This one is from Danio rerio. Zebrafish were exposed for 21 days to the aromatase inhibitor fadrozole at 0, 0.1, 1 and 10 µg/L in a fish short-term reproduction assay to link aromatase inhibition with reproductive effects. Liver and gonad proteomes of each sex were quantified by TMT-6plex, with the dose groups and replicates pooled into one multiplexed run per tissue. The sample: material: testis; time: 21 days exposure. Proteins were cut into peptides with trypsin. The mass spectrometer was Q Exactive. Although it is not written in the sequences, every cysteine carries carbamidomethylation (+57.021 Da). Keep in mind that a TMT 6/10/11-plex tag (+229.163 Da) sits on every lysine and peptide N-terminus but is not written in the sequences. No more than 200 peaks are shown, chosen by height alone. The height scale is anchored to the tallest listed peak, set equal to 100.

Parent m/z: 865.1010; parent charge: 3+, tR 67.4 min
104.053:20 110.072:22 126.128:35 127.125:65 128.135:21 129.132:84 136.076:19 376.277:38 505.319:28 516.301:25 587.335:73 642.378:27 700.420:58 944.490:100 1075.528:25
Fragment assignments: 104.053 immonium M, 110.072 immonium H, 126.128 reporter ion, 127.125 reporter ion, 128.135 reporter ion, 129.132 reporter ion, 136.076 immonium Y, 376.277 y1, 505.319 y2, 516.301 b3, 587.335 b4, 642.378 y3, 700.420 b5, 944.490 b7, 1075.528 b8
Plausible peptides: {"SAQAIEDMVGYAQETQHEK": "90%"}
Modified residues: only the fixed ones | Monoisotopic mass: 2592.2896 Da | Mass error: -3.2 ppm | Share of listed intensity explained: 100% | Bonds covered: 8 of 18 | Protein: 26S proteasome non-ATPase regulatory subunit 1 (psmd1, F1QK93) | Order not fixed by the main ion series: S1-Q3, E6-D7, V9-Q16